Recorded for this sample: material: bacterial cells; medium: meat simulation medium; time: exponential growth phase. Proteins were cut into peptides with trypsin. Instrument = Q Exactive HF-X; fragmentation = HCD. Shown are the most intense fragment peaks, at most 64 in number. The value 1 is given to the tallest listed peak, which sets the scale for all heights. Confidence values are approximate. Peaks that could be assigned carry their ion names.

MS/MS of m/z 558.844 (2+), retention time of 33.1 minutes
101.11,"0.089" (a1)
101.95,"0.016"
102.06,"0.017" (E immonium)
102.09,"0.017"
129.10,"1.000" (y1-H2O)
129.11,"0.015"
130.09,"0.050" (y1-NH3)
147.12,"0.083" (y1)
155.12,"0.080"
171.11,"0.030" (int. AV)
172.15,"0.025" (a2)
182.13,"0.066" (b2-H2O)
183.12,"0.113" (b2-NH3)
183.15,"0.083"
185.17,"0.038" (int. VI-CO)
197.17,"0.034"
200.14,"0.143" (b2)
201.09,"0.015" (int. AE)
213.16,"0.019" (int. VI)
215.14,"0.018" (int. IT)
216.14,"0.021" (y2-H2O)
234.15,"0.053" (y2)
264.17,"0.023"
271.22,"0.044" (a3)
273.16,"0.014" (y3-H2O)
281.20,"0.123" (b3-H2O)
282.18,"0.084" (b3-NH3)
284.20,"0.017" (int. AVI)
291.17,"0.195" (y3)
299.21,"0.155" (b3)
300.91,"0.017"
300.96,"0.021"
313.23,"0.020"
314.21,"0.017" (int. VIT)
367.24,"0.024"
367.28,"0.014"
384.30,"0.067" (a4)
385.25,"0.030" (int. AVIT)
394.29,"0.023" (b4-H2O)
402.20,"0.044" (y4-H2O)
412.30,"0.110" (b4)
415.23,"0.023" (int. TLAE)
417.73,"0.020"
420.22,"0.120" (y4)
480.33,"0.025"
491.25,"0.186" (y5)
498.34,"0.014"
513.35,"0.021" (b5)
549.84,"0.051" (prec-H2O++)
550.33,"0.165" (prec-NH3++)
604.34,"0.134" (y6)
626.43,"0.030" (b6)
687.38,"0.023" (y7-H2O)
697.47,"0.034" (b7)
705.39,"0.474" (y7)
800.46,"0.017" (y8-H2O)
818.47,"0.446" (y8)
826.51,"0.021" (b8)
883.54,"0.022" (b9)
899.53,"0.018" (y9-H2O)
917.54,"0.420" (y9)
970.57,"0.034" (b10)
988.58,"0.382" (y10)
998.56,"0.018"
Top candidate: KAVITLAEGSK
Match probability: 99%
Formula: C49H89N13O16
Calculated monoisotopic mass: 1115.6550 Da
Bonds covered: 10 of 10
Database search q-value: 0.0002